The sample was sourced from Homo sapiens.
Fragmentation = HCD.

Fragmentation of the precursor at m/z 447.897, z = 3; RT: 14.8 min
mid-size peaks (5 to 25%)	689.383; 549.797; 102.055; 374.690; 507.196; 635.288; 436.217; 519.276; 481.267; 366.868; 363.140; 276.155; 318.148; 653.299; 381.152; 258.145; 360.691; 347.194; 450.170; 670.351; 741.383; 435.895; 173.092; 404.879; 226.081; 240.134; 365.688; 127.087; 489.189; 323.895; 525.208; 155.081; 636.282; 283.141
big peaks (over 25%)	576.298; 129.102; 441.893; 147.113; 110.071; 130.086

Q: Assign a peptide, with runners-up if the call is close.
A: ENHSGKLGATAEK, probability 0.99

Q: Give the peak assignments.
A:
- a1, 102.055
- immonium H, 110.071
- y1-H2O, 129.102
- y1-NH3, 130.086
- y1, 147.113
- internal AT-H2O, 155.081
- internal AT, 173.092
- b2-H2O, 226.081
- y2-H2O, 258.145
- y2, 276.155
- b6-H2O 2+, 318.148
- y3, 347.194
- b3-H2O, 363.140
- y11 3+, 366.868
- b7-H2O 2+, 374.690
- b3, 381.152
- y12 3+, 404.879
- prec-H2O 3+, 441.893
- b4-H2O, 450.170
- y10 2+, 481.267
- b5-H2O, 507.196
- y5, 519.276
- b5, 525.208
- y11 2+, 549.797
- y6, 576.298
- b6-H2O, 635.288
- b6, 653.299
- y7, 689.383